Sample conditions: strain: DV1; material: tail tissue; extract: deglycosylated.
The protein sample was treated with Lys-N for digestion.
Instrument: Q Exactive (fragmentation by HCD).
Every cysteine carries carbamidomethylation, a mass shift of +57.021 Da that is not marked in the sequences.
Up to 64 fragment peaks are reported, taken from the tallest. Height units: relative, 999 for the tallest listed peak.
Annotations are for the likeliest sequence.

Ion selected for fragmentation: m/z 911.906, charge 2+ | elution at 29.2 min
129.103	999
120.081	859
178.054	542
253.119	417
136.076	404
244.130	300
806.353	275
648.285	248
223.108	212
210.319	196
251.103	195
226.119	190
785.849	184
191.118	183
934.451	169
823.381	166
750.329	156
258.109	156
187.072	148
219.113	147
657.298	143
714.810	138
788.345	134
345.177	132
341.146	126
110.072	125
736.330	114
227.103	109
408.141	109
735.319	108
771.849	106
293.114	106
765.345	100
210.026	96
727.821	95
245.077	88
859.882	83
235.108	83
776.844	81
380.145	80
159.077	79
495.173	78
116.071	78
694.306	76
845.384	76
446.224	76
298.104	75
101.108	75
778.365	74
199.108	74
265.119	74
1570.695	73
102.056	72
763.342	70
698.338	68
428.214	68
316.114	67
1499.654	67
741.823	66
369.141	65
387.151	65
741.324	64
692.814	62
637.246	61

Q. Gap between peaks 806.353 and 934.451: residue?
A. The two peaks differ by 128.098; this matches lysine (K), residue mass 128.095.

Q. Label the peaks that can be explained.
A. {"101.108": "a1", "102.056": "immonium E", "120.081": "immonium F", "136.076": "immonium Y", "159.077": "internal SA", "187.072": "internal DA", "191.118": "internal AF-CO", "219.113": "internal AF", "223.108": "internal SY-CO", "226.119": "b2-H2O", "227.103": "b2-NH3", "235.108": "y2-H2O", "244.130": "b2", "245.077": "internal ED", "251.103": "internal SY", "253.119": "y2", "258.109": "internal DAA", "265.119": "internal YE-CO", "293.114": "internal YE", "298.104": "internal EDA-H2O", "316.114": "internal EDA", "345.177": "b3", "380.145": "internal SYE", "387.151": "internal EDAA", "408.141": "internal YED", "428.214": "b4-H2O", "446.224": "b4", "495.173": "internal SYED", "648.285": "b6", "657.298": "b12++", "714.810": "b13++", "735.319": "b7", "741.324": "b14-H2O++", "741.823": "b14-NH3++", "750.329": "b14++", "776.844": "b15-H2O++", "785.849": "b15++", "788.345": "b8-H2O", "806.353": "b8", "934.451": "b9", "1499.654": "b14", "1570.695": "b15"}

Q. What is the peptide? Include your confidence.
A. {"KDTTSDSAKSYEDAAFS": "secure, 99%"}

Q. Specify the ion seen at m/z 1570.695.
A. m/z 1570.695 is due to b15, that is, the first 15 residues (KDTTSDSAKSYEDAA), charge 1+.

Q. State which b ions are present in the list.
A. b2, b3, b4, b6, b7, b8, b9, b12, b13, b14 and b15.

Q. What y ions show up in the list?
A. y2.